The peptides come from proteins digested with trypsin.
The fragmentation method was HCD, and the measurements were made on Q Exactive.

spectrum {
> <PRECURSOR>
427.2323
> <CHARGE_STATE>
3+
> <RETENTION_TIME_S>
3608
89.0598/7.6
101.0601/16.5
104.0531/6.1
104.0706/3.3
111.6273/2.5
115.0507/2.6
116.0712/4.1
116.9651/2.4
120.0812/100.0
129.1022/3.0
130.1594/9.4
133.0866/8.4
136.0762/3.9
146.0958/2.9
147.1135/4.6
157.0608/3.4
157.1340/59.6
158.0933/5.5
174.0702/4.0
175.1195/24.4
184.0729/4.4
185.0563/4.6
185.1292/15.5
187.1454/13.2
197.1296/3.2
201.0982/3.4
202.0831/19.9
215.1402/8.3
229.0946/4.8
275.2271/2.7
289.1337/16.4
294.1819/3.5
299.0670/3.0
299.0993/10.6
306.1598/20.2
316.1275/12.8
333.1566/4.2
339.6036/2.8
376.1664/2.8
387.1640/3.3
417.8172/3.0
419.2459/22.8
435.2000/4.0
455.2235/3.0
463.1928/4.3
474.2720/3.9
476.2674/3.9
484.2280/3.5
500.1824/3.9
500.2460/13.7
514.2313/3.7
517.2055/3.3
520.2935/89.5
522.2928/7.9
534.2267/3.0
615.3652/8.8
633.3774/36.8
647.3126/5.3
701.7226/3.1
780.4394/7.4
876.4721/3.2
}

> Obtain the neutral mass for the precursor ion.
1278.675 Da, where the mass equals 3 times (m/z − 1.00728).

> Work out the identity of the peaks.
175.1195: y_1 +R, 306.1598: y_2 +M, 419.2459: y_3 +L, 520.2935: y_4 +T, 633.3774: y_5 +L, 780.4394: y_6 +F, 185.1292: b_2 +AI, 500.2460: b_5 +SNN, 647.3126: b_6 +F, 158.0933: y_1-NH3, 289.1337: y_2-NH3, 615.3652: y_5-H2O, 876.4721: y_7-H2O, 157.1340: a_2, 184.0729: SN-H2O internal, 187.1454: LT-CO internal, 197.1296: LT-H2O internal, 201.0982: NN-CO internal, 202.0831: SN internal, 215.1402: LT internal, 229.0946: NN internal, 316.1275: SNN internal, 463.1928: SNNF internal, 104.0531: imm(M), 120.0812: imm(F)

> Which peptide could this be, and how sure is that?
AISNNFLTLMR - confident, 99%

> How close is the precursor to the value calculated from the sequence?
Since the calculated m/z is 427.2324, the error works out to -0.3 ppm.

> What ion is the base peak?
That peak, m/z 120.0812, is imm(F): the immonium ion of phenylalanine.